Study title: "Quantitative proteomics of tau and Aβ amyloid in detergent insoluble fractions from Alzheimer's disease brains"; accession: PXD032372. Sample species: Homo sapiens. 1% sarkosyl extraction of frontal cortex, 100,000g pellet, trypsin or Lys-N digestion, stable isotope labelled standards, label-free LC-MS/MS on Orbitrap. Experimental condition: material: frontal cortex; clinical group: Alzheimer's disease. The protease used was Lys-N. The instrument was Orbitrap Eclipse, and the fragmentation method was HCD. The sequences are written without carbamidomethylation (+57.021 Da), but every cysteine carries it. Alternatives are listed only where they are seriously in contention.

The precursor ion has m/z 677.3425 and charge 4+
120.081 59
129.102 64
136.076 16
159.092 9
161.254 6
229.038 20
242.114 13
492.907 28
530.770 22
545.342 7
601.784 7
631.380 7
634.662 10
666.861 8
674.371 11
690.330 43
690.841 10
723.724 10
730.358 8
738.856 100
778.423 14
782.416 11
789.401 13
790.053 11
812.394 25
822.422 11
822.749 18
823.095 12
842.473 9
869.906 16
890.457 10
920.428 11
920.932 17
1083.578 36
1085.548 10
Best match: (ac)-AQVLRGTVTDFPGFDERADAETLR
Confidence: 90%
Chemical formula: C117H184N34O40
Error: -0.0 ppm
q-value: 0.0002
Taxon: Homo sapiens
Measured neutral mass: 2705.341 Da
Assignments:
imm F: 120.081
b2: 242.114
y13^3: 492.907
y9^2: 530.770
y12^2: 690.330
b20^3: 730.358
y13^2: 738.856
y21^3: 789.401
y14^2: 812.394
y22^3: 822.422
y15^2: 869.906
y16^2: 920.428
y16^2 M+1: 920.932
b10: 1083.578